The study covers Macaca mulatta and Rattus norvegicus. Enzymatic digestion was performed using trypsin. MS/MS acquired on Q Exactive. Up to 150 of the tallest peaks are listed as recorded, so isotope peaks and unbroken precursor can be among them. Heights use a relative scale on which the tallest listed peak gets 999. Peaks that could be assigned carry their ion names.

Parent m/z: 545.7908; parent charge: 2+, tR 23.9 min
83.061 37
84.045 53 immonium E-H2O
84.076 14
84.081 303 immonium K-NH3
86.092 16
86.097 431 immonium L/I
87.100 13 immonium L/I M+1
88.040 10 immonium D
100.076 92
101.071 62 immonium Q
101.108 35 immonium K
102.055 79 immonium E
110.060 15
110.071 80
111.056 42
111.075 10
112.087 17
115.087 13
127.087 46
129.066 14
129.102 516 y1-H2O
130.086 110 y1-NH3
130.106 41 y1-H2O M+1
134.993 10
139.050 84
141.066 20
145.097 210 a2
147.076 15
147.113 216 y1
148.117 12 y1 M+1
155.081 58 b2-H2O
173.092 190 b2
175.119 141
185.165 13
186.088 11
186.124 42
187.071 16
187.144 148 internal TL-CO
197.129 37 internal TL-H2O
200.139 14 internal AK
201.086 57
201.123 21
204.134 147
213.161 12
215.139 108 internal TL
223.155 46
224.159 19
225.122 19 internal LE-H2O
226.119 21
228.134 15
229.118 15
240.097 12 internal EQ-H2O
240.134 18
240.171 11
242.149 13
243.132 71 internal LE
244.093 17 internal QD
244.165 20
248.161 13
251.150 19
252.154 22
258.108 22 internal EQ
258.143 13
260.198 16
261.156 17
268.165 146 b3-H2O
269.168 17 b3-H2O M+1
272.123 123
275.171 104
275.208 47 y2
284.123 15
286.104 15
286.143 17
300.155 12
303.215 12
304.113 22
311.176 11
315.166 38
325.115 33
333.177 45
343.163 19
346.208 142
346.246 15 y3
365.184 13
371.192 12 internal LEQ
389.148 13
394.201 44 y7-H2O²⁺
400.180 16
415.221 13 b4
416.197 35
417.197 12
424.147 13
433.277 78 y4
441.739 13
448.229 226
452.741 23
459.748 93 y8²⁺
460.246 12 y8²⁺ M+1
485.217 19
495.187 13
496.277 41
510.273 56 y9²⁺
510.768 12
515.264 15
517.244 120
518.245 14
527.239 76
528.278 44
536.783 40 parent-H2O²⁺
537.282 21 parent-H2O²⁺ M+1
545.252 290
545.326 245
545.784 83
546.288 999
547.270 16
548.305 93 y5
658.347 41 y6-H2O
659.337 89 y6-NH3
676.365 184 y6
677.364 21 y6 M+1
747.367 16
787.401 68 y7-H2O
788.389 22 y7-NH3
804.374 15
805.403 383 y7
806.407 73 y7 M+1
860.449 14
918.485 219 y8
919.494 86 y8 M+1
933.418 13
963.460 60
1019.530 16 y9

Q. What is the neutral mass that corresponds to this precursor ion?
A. By the relation M = (m/z − 1.00728) × 2, M is 1089.567 Da.

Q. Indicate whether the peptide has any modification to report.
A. Modifications to report: none.

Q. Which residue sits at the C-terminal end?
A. Lysine, symbol K.

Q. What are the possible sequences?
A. ATLEQDSAKK
Estimated probability: 0.99
Runners-up: -

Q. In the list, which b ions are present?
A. b2 and b4.